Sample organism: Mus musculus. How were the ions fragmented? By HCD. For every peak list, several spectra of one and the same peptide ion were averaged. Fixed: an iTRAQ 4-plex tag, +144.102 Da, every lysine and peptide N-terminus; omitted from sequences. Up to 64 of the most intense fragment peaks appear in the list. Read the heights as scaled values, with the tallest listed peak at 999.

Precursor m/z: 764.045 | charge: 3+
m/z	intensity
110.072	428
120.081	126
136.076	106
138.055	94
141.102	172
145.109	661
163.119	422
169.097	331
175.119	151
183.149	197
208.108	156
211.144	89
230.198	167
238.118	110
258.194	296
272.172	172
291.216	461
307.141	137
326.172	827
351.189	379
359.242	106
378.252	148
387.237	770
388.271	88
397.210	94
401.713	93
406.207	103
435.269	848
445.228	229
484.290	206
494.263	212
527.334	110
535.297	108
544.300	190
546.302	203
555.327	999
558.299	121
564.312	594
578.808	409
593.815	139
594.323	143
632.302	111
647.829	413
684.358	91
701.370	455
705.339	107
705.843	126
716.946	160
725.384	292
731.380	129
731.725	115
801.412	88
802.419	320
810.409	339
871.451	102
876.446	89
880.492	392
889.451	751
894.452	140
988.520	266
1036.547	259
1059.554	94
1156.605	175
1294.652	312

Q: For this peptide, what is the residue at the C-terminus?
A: Lysine [K].

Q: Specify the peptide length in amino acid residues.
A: Residue count: 19.

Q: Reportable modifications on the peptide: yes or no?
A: Yes; phosphorylation on S9.

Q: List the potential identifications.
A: LEPAPLDSS(ph)PAVSTHEGSK - 85% / LEPAPLDS(ph)SPAVSTHEGSK - 15%
The site of the modification is ambiguous.

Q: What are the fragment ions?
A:
b4	555.33
y3	435.27
int PLD	326.17
b2	387.24
y7	889.45
cleaved tag	145.11
y4	564.31
y1	291.22
y5	701.37
imm(H)	110.07
y10++	578.81
b7	880.49
y5++	351.19
int PA	169.10
y6	802.42
b1	258.19
y8	988.52
b9-H3PO4	1036.55
y7++	445.23
int PAPLD	494.26
b3	484.29
y4-H2O	546.30
int PL-CO	183.15
y10	1156.61
int PA-CO	141.10
a1	230.20
y2	378.25
precursor-H3PO4+++	731.38
precursor-H3PO4+++ isotope	731.73
a4	527.33
a2	359.24
y9	1059.55
int APLD	397.21
y6++	401.71
int PL	211.14

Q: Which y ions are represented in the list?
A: y1, y2, y3, y4, y5, y6, y7, y8, y9 and y10.

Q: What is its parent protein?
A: N-acylglucosamine 2-epimerase (Renbp, P82343), residues 401 to 419.

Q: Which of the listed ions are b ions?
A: b1, b2, b3, b4 and b7.